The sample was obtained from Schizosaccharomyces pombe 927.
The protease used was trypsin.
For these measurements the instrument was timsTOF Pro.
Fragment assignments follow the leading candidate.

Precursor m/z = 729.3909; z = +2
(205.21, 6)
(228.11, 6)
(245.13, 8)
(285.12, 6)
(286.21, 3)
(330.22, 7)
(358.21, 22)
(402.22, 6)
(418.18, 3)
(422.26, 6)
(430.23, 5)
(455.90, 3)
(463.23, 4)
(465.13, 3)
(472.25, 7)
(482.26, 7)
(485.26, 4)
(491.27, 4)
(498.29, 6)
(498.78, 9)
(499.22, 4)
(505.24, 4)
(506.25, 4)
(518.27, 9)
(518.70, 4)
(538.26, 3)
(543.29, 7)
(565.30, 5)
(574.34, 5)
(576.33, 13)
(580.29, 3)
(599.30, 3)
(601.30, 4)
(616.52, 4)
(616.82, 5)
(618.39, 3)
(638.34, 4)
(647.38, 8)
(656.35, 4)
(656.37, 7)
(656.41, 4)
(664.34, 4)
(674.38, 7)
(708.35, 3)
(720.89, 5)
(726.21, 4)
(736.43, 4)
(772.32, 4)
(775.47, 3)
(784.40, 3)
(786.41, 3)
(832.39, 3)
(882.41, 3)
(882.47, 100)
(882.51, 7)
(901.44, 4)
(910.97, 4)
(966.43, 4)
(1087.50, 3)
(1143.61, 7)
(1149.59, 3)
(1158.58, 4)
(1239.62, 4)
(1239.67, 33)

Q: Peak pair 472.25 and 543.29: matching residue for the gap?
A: Gap 71.04: alanine (A), residue mass 71.04.

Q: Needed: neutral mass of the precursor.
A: Taking the proton mass 1.00728 off the m/z and then multiplying by 2 gives 1456.767 Da.

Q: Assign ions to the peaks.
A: 472.25 y4 | 543.29 y5 +A | 656.37 y6 +I | 882.47 y8 +PE | 498.29 y9^2 +L | 1239.67 y11 +PF | 463.23 b4 | 576.33 b5 +L | 784.40 b7-H2O | 358.21 int. PFL | 482.26 int. PEIAA

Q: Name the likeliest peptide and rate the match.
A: FAPFLPEIAAPER, high

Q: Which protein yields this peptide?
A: Protein transport protein sec61 subunit alpha (sec61, P79088), residues 13 to 25.

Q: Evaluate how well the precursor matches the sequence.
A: Computed m/z 729.3930, giving -2.9 ppm error.

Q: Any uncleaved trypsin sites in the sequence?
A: No missed cleavages.